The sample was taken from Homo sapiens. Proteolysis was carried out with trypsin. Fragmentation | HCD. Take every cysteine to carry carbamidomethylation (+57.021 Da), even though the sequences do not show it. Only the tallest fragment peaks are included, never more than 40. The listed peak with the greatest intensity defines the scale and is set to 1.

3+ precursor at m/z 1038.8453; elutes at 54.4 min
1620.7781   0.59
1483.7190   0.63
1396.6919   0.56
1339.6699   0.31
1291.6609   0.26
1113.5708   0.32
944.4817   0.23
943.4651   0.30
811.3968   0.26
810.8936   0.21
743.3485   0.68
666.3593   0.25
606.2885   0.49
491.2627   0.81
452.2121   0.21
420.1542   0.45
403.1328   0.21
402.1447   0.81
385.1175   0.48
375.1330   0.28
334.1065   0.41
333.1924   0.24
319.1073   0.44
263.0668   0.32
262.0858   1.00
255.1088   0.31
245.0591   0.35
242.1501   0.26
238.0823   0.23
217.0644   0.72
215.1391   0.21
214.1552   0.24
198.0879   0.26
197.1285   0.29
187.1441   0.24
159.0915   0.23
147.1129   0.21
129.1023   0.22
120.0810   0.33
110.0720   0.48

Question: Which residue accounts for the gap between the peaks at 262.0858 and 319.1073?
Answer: Here the gap is 57.0215, a match for glycine (G) with its residue mass of 57.0215.

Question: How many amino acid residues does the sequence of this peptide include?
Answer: 29 residues.

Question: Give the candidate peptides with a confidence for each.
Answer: {"M[Oxidation]NGTLTAVESFLTIHSGPEGLSIHDGTWK": "very strong, 99%"}

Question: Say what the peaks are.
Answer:
ion	m/z
y1+	147.1129
y2+	333.1924
y4+	491.2627
y5+	606.2885
y6+	743.3485
y8+	943.4651
y10+	1113.5708
y12+	1339.6699
y13+	1396.6919
y14+	1483.7190
y15+	1620.7781
y15++	810.8936
y24++	1291.6609
b2+	262.0858
b3+	319.1073
b4+	420.1542
y1-H2O+	129.1023
b2-CH4SO+	198.0879
b2-NH3+	245.0591
b3-CH4SO+	255.1088
b4-H2O+	402.1447
b4-NH3+	403.1328
int. TL-CO	187.1441
int. TL-H2O	197.1285
int. TL	215.1391
Imm-H	110.0720
Imm-F	120.0810
Imm-W	159.0915
y15++ isotope	811.3968

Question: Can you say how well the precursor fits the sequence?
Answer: With a calculated m/z of 1038.8449, the error comes to +0.4 ppm.

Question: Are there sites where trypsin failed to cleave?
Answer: No site was missed.

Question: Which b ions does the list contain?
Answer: b2, b3 and b4.